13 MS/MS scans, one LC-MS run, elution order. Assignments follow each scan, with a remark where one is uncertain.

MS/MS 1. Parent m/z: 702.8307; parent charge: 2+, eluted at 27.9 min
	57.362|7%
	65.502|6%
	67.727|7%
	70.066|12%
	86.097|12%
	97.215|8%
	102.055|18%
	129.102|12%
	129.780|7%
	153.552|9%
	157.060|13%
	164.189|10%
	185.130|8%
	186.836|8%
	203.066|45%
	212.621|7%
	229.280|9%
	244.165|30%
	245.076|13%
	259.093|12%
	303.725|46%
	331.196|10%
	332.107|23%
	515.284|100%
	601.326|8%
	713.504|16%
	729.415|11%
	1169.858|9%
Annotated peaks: 70.066 -> imm. P; 86.097 -> imm. L/I; 102.055 -> imm. E; 129.102 -> y1-H2O; 203.066 -> b2; 244.165 -> y2; 245.076 -> internal DE; 259.093 -> internal EE; 331.196 -> y3; 332.107 -> b3; 515.284 -> y5; 729.415 -> y7
Peptide matches:
- SDEESQTIPSSPK: very high
Precursor mass error: +3.7 ppm
Backbone bonds with an ion: 6 of 12
Residues whose order the peaks leave open: S1-D2, E4-Q6, T7-I8, P9-S10, P12-K13

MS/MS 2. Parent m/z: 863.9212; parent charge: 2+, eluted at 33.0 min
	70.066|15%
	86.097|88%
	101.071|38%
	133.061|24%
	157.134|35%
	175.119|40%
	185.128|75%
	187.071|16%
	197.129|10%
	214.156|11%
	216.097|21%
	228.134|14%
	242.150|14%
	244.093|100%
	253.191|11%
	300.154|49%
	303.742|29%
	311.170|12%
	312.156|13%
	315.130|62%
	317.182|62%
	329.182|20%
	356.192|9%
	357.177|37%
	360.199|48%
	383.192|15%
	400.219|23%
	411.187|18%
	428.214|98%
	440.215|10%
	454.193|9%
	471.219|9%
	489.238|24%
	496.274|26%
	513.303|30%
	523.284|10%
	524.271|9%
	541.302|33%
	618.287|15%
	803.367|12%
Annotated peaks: 70.066 -> imm. P; 86.097 -> imm. L/I; 101.071 -> imm. Q; 157.134 -> a2; 175.119 -> y1; 185.128 -> b2; 187.071 -> internal AD; 214.156 -> internal QL-CO; 216.097 -> internal NT; 228.134 -> internal LN; 242.150 -> internal QL; 244.093 -> internal DQ; 300.154 -> b3; 311.170 -> internal LNT-H2O; 315.130 -> internal ADQ; 329.182 -> internal LNT; 356.192 -> internal QLN; 357.177 -> internal DQL; 360.199 -> y3; 400.219 -> a4; 411.187 -> b4-NH3; 428.214 -> b4; 471.219 -> internal DQLN; 489.238 -> y4; 513.303 -> a5; 523.284 -> b5-H2O; 524.271 -> b5-NH3; 541.302 -> b5; 618.287 -> y5; 803.367 -> y7
Peptide matches:
- LADQLNTPAGQEEGQR: very high
Precursor mass error: -0.2 ppm
Backbone bonds with an ion: 9 of 15
Residues whose order the peaks leave open: L1-A2, N6-A9, G10-Q11, G14-Q15

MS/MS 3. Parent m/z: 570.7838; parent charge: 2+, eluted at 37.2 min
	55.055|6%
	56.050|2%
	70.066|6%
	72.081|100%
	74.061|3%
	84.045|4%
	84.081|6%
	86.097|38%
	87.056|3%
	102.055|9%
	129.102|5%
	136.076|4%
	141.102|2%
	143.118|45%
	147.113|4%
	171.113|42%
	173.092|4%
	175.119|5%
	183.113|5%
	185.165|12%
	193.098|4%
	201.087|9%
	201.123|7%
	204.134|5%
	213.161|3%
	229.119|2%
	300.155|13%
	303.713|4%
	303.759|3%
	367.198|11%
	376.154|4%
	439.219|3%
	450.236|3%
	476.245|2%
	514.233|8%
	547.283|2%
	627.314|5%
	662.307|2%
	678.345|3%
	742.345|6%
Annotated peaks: 72.081 -> imm. V; 84.045 -> imm. E-H2O; 84.081 -> imm. K-NH3; 86.097 -> imm. L/I; 102.055 -> imm. E; 129.102 -> y1-H2O; 136.076 -> imm. Y; 143.118 -> a2; 147.113 -> y1; 171.113 -> b2; 173.092 -> internal AE-CO; 201.087 -> internal AE; 201.123 -> internal EV-CO; 204.134 -> y2; 229.119 -> internal EV; 300.155 -> b3; 367.198 -> y3; 376.154 -> internal DIM[Oxidation]; 450.236 -> y4-CH4SO; 514.233 -> y4; 627.314 -> y5; 678.345 -> y6-CH4SO; 742.345 -> y6
Peptide matches:
- VAEVDIM[Oxidation]YGK: very high
Precursor mass error: -0.2 ppm
Backbone bonds with an ion: 8 of 9
Residues whose order the peaks leave open: V1-A2

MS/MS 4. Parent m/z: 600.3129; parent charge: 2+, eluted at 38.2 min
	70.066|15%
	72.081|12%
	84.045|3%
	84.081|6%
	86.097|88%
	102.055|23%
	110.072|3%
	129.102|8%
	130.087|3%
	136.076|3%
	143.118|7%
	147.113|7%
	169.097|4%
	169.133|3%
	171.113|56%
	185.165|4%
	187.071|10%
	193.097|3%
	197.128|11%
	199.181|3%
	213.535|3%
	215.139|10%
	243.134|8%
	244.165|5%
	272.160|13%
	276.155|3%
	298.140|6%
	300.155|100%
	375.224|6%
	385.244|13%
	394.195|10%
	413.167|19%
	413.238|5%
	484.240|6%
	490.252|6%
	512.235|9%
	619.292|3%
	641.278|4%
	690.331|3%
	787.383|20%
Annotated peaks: 70.066 -> imm. P; 72.081 -> imm. V; 84.045 -> imm. E-H2O; 84.081 -> imm. K-NH3; 86.097 -> imm. L/I; 102.055 -> imm. E; 129.102 -> y1-H2O; 130.087 -> y1-NH3; 143.118 -> a2; 147.113 -> y1; 169.097 -> internal PA; 171.113 -> b2; 187.071 -> internal GE; 215.139 -> internal EI-CO; 243.134 -> internal EI; 272.160 -> a3; 276.155 -> y2; 298.140 -> internal PAE; 300.155 -> b3; 375.224 -> y3; 385.244 -> a4; 394.195 -> y7++; 413.167 -> internal PAED; 413.238 -> b4; 490.252 -> y4; 512.235 -> internal PAEDV; 619.292 -> y5; 641.278 -> internal PAEDVE; 690.331 -> y6; 787.383 -> y7
Peptide matches:
- LGEIPAEDVEK: very high
Precursor mass error: +2.6 ppm
Backbone bonds with an ion: 9 of 10
Residues whose order the peaks leave open: L1-G2

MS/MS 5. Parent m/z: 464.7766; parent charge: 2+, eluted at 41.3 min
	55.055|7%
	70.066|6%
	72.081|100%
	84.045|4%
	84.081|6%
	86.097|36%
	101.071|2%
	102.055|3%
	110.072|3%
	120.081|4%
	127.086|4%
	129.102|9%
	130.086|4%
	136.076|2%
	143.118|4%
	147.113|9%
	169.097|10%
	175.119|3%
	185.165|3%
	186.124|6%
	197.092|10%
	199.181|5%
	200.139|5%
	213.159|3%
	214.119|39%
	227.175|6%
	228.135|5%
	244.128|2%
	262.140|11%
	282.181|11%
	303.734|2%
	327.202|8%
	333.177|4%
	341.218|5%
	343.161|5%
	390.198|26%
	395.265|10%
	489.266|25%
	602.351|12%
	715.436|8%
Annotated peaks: 72.081 -> imm. V; 84.081 -> imm. K-NH3; 86.097 -> imm. L/I; 129.102 -> y1-H2O; 130.086 -> y1-NH3; 147.113 -> y1; 185.165 -> internal LV-CO; 186.124 -> a2; 197.092 -> b2-NH3; 199.181 -> internal LL-CO; 200.139 -> internal NL-CO; 213.159 -> internal LV; 214.119 -> b2; 227.175 -> internal LL; 228.135 -> internal NL; 244.128 -> y2-H2O; 262.140 -> y2; 327.202 -> b3; 333.177 -> y3; 341.218 -> internal NLL; 343.161 -> internal VGAD; 390.198 -> y4; 489.266 -> y5; 602.351 -> y6; 715.436 -> y7
Peptide matches:
- VNLLVGADK: very high
Precursor mass error: -0.3 ppm
Backbone bonds with an ion: 7 of 8
Residues whose order the peaks leave open: V1-N2

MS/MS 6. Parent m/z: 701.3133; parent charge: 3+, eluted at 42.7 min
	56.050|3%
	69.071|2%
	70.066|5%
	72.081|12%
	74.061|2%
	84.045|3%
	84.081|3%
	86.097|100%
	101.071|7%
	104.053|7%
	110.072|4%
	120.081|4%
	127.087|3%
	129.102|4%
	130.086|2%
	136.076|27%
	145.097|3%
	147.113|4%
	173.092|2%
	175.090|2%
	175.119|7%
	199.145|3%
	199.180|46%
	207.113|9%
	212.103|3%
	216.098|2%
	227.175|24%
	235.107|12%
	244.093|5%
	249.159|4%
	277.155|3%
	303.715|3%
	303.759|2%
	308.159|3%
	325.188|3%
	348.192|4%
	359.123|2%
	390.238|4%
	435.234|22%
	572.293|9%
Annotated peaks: 70.066 -> imm. P; 74.061 -> imm. T; 84.045 -> imm. Q-NH3; 86.097 -> imm. L/I; 101.071 -> imm. Q; 104.053 -> imm. M; 110.072 -> imm. H; 136.076 -> imm. Y; 175.119 -> y1; 199.180 -> a2; 207.113 -> internal YA-CO; 216.098 -> internal NT; 227.175 -> b2; 235.107 -> internal YA; 244.093 -> internal DQ; 249.159 -> internal LY-CO; 277.155 -> internal LY; 348.192 -> internal LYA; 390.238 -> b3; 435.234 -> y3; 572.293 -> y4
Peptide matches:
- ILYAMDQDSNTYDHPYR: high
Precursor mass error: -1.4 ppm
Backbone bonds with an ion: 5 of 16
Residues whose order the peaks leave open: A4-D13, P15-Y16

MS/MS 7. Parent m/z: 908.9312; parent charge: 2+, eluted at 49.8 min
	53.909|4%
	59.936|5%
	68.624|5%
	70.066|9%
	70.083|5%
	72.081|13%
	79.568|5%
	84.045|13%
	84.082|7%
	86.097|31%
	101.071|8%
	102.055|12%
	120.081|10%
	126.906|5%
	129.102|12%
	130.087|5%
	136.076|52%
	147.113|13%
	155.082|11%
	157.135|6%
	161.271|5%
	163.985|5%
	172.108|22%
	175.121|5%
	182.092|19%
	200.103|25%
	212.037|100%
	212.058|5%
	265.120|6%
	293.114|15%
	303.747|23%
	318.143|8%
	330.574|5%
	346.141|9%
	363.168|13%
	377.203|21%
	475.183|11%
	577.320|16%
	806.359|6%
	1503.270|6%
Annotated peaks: 84.045 -> imm. E-H2O; 84.082 -> imm. K-NH3; 86.097 -> imm. L/I; 101.071 -> a1; 102.055 -> imm. E; 120.081 -> imm. F; 129.102 -> y1-H2O; 130.087 -> y1-NH3; 136.076 -> imm. Y; 147.113 -> y1; 172.108 -> a2; 182.092 -> b2-H2O; 200.103 -> b2; 265.120 -> internal YE-CO; 293.114 -> internal YE; 346.141 -> b3-NH3; 363.168 -> b3; 377.203 -> y3; 475.183 -> b4-NH3; 577.320 -> y5
Peptide matches:
- QAYESTFGDQISITEK: high
Precursor mass error: -2.7 ppm
Backbone bonds with an ion: 5 of 15
Residues whose order the peaks leave open: Q1-A2, E4-I11, S12-I13, T14-E15

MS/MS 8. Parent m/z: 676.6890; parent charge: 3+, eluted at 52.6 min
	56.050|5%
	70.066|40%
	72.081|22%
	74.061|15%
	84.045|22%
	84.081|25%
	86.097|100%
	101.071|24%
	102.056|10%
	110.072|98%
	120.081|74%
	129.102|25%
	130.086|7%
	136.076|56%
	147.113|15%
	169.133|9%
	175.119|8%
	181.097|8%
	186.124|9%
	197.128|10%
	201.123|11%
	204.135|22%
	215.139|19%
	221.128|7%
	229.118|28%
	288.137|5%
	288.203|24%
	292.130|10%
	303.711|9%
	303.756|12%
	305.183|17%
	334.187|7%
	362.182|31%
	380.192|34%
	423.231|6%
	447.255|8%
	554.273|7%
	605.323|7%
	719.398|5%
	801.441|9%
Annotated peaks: 70.066 -> imm. P; 72.081 -> imm. V; 74.061 -> y1++; 84.045 -> imm. E-H2O; 84.081 -> imm. K-NH3; 86.097 -> imm. L/I; 102.056 -> a1; 110.072 -> imm. H; 120.081 -> imm. F; 129.102 -> y1-H2O; 130.086 -> y1-NH3; 136.076 -> imm. Y; 147.113 -> y1; 169.133 -> internal PV-CO; 186.124 -> y2-H2O; 197.128 -> internal PV; 201.123 -> internal ID-CO; 204.135 -> y2; 215.139 -> a2; 229.118 -> internal ID; 305.183 -> y3; 362.182 -> b3-H2O; 380.192 -> b3; 447.255 -> y5; 554.273 -> b9++
Peptide matches:
- EIHPDYRPVVFIDAATGK: high
Precursor mass error: -1.2 ppm
Backbone bonds with an ion: 6 of 17
Residues whose order the peaks leave open: E1-H3, P4-V9, V10-D13

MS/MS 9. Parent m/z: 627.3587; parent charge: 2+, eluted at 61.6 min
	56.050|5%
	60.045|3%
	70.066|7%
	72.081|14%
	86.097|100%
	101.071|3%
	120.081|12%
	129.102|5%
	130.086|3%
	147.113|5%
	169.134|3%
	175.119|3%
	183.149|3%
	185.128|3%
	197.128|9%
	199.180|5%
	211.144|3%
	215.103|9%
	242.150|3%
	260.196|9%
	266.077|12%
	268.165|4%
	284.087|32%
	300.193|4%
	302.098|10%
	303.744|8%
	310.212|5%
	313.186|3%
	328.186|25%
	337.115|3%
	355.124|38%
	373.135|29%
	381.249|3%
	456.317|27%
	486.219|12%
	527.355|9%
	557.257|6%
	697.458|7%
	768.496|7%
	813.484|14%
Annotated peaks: 70.066 -> imm. P; 72.081 -> imm. V; 86.097 -> imm. L/I; 101.071 -> imm. Q; 129.102 -> y1-H2O; 130.086 -> y1-NH3; 147.113 -> y1; 242.150 -> internal GAL; 260.196 -> y2; 310.212 -> internal PVI; 456.317 -> y4
Peptide matches:
- VVDQGALDPVIK: high
Precursor mass error: +0.1 ppm
Backbone bonds with an ion: 3 of 11
Residues whose order the peaks leave open: V1-D8, P9-V10

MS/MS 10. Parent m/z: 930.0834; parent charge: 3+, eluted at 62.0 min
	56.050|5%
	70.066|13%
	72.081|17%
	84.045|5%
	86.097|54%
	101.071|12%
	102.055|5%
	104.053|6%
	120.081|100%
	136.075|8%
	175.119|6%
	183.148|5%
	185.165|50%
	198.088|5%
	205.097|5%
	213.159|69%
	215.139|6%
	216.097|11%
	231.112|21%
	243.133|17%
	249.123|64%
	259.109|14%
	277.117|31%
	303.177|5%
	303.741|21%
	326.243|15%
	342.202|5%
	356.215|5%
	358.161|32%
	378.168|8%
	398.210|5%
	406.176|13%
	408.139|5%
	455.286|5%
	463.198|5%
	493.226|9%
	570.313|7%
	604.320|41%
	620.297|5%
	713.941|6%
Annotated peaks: 70.066 -> imm. P; 84.045 -> imm. E-H2O; 86.097 -> imm. L/I; 101.071 -> imm. Q; 102.055 -> a1; 104.053 -> imm. M; 120.081 -> imm. F; 198.088 -> internal SQ-H2O; 205.097 -> internal FG; 216.097 -> internal SQ; 249.123 -> a2; 259.109 -> b2-H2O; 277.117 -> b2; 358.161 -> y6++; 398.210 -> y3; 406.176 -> b3-H2O; 463.198 -> b4-H2O
Peptide matches:
- EFFGSSQLSQFM[Oxidation]DQTNPLGEMNHK: low
- EFFGSSQLSQFMDQTNPLGEM[Oxidation]NHK: very low

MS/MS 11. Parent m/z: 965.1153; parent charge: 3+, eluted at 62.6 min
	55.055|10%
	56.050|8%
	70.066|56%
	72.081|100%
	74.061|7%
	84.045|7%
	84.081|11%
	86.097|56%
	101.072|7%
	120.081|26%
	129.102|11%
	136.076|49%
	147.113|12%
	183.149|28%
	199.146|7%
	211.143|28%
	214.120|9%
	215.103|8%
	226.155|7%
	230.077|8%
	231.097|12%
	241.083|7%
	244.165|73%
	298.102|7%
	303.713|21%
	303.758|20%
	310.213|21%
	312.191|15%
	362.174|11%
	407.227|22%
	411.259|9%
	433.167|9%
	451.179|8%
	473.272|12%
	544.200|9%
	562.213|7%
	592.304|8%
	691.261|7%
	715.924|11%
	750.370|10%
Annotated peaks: 70.066 -> imm. P; 72.081 -> imm. V; 74.061 -> y1++; 84.045 -> imm. E-H2O; 84.081 -> imm. K-NH3; 86.097 -> imm. L/I; 101.072 -> imm. Q; 120.081 -> imm. F; 129.102 -> y1-H2O; 136.076 -> imm. Y; 147.113 -> y1; 183.149 -> internal PI-CO; 199.146 -> internal VV; 211.143 -> internal PI; 214.120 -> internal VN; 226.155 -> y2-H2O; 230.077 -> internal ND; 231.097 -> a2; 241.083 -> b2-H2O; 244.165 -> y2; 298.102 -> b3-H2O; 310.213 -> internal PIV; 312.191 -> internal ITP; 407.227 -> y3; 411.259 -> internal TPIV; 451.179 -> internal EGYT; 562.213 -> b5-H2O; 592.304 -> y5; 691.261 -> b6-H2O; 750.370 -> y7
Peptide matches:
- EEGYTEMITPIVVNDSAM[Oxidation]FGTGQYPK: low
- EEGYTEM[Oxidation]ITPIVVNDSAMFGTGQYPK: very low

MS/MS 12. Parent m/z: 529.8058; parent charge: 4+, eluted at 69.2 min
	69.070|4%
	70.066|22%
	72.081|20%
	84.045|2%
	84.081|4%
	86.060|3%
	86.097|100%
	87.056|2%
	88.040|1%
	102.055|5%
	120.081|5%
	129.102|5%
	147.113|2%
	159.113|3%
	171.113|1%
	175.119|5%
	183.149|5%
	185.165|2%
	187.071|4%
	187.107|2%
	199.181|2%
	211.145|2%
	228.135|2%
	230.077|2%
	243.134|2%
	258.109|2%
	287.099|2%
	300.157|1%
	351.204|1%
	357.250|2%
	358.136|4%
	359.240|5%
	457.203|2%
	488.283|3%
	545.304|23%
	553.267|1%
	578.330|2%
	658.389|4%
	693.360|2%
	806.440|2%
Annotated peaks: 72.081 -> imm. V; 84.045 -> imm. E-H2O; 84.081 -> imm. K-NH3; 86.097 -> imm. L/I; 88.040 -> imm. D; 102.055 -> imm. E; 120.081 -> imm. F; 159.113 -> internal VS-CO; 171.113 -> internal IG; 175.119 -> y1; 187.071 -> internal GE; 187.107 -> internal VS; 243.134 -> internal LE; 258.109 -> internal GEA; 300.157 -> internal GEL; 359.240 -> y3; 488.283 -> y4; 545.304 -> y5; 658.389 -> y6
Peptide matches:
- KFDKLEIVSVGELIGEAIR: high
Precursor mass error: +0.1 ppm
Backbone bonds with an ion: 5 of 18
Residues whose order the peaks leave open: K1-L13, A17-I18
Likely also present: NDGAVLPILDLNGFK/3 at m/z 529.29, with 147.113 -> y1; 230.077 -> b2; 287.099 -> b3; 351.204 -> y3; 358.136 -> b4; 457.203 -> b5; 578.330 -> y5; 693.360 -> y6; 806.440 -> y7

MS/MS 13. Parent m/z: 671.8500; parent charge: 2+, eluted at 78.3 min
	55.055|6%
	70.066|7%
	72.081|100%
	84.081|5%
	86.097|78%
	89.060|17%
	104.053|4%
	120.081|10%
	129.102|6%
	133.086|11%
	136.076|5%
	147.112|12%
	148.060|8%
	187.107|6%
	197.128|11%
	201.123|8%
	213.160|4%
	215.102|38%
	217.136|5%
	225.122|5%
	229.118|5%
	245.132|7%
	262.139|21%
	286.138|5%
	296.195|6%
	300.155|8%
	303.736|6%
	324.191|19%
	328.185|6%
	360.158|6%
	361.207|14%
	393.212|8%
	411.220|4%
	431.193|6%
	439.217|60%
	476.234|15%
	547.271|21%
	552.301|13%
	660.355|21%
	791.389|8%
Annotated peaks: 72.081 -> imm. V; 84.081 -> imm. K-NH3; 86.097 -> imm. L/I; 104.053 -> imm. M; 129.102 -> y1-H2O; 147.112 -> y1; 187.107 -> internal VD-CO; 197.128 -> a2; 201.123 -> internal DL-CO; 213.160 -> internal IV; 215.102 -> internal VD; 217.136 -> internal LM-CO; 225.122 -> b2; 229.118 -> internal DL; 245.132 -> internal LM; 262.139 -> y2; 286.138 -> internal ADV; 296.195 -> a3; 300.155 -> internal LAD; 324.191 -> b3; 328.185 -> internal IVD; 360.158 -> internal DLM; 361.207 -> y3; 411.220 -> a4; 431.193 -> internal MLAD; 439.217 -> b4; 476.234 -> y4; 547.271 -> y5; 552.301 -> b5; 660.355 -> y6; 791.389 -> y7
Peptide matches:
- [Gln->pyro-Glu]-QIVDLMLADVDK: very high
Precursor mass error: +0.3 ppm
Backbone bonds with an ion: 10 of 11
Residues whose order the peaks leave open: Q1-I2

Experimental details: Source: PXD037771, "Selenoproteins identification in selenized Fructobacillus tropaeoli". Sample: Fructobacillus tropaeoli. The sample: strain: CRL 2034; material: cell-free extract; medium: MRSf; time: 24 h growth; extract: size-exclusion chromatography selenium peak fraction, trypsin digest. The protease here was trypsin. The measurements used Q Exactive HF as the mass spectrometer and HCD for fragmentation.